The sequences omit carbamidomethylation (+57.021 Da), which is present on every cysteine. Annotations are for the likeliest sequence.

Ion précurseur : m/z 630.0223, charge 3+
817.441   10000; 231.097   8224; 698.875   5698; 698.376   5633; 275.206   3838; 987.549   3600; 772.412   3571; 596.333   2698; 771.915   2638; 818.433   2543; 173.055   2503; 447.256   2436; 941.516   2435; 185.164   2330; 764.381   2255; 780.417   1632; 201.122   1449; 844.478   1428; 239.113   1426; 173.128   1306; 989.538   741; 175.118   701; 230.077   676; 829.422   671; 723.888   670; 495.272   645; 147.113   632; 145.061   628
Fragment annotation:
145.061  internal-GD-CO
147.113  y1
173.055  internal-GD
173.128  a2
201.122  b2
275.206  y2
447.256  y4
723.888  y14^2
771.915  y15-NH3^2
772.412  y15-NH3^2 13C
780.417  y15^2
817.441  y8
844.478  y16^2
941.516  b9-NH3
987.549  y10
Best match: VTKITLNMGLGEAIGDKK, 90%
Modified residues: none; Theoretical neutral mass: 1887.0499 Da; Protein: Large ribosomal subunit protein uL5 (rplE, Q88QM3); Location: 31-48; Observed mass: 1887.045 Da; Order not fixed by the main ion series: V1-T2, T5-M8, G9-L10, G11-I14, G15-D16

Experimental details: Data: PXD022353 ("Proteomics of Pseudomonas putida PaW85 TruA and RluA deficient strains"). Organism of origin: Pseudomonas putida KT2440. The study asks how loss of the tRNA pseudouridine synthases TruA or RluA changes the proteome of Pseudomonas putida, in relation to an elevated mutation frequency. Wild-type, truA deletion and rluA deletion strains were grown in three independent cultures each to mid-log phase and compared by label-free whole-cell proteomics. Conditions of this sample: strain: PaW85 (KT2440 isogenic); material: whole cells; genotype: rluA deletion; medium: M9 glucose + casamino acids; time: mid-log phase. The peptides result from digestion with trypsin. Source instrument: LTQ Orbitrap XL.